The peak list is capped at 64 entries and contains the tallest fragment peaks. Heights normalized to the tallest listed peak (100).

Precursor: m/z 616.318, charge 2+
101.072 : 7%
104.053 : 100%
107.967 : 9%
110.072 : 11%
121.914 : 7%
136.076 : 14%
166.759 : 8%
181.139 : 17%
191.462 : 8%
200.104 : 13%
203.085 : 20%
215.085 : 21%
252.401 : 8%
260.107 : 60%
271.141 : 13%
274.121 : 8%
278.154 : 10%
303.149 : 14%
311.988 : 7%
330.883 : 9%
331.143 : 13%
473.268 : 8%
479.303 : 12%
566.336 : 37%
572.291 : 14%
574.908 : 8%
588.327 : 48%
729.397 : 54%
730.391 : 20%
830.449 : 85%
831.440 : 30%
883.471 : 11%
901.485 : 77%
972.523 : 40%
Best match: GAMAATYSALNR[Label:13C(6)]
Probability correct: 90%
PTMs: a heavy SILAC label on R12
Molecular formula: C45[13C]6H84N16O17S
Backbone bonds with an ion: 7 of 11
From protein: Ribosomal protein S6 kinase alpha-3 (RPS6KA3, P51812)
Protein positions: 701-712
Species: Homo sapiens
Peak labels:
101.072 : 7% a2
104.053 : 100% imm M
107.967 : 9% n/a
110.072 : 11% n/a
121.914 : 7% n/a
136.076 : 14% imm Y
166.759 : 8% n/a
181.139 : 17% y1
191.462 : 8% n/a
200.104 : 13% n/a
203.085 : 20% int. AM
215.085 : 21% n/a
252.401 : 8% n/a
260.107 : 60% b3
271.141 : 13% n/a
274.121 : 8% int. AMA
278.154 : 10% y2-NH3
303.149 : 14% a4
311.988 : 7% n/a
330.883 : 9% n/a
331.143 : 13% b4
473.268 : 8% n/a
479.303 : 12% y4
566.336 : 37% y5
572.291 : 14% n/a
574.908 : 8% n/a
588.327 : 48% n/a
729.397 : 54% y6
730.391 : 20% n/a
830.449 : 85% y7
831.440 : 30% n/a
883.471 : 11% y8-H2O
901.485 : 77% y8
972.523 : 40% y9

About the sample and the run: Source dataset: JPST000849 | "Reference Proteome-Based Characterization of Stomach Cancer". The sample under study is from Homo sapiens. Quantitative proteomic characterization of stomach (gastric) cancer cell lines using a SILAC-labelled reference proteome as an internal standard. Several gastric cancer cell lines (SNU-1, SNU-5, SNU-16, MKN-45, MKN-74) were analysed with replicates and peptide fractionation. Sample conditions: strain: SNU-1; material: cells; health: stomach cancer; fraction: fraction 7. enzyme=trypsin. Instrument: Q Exactive (fragmentation by HCD).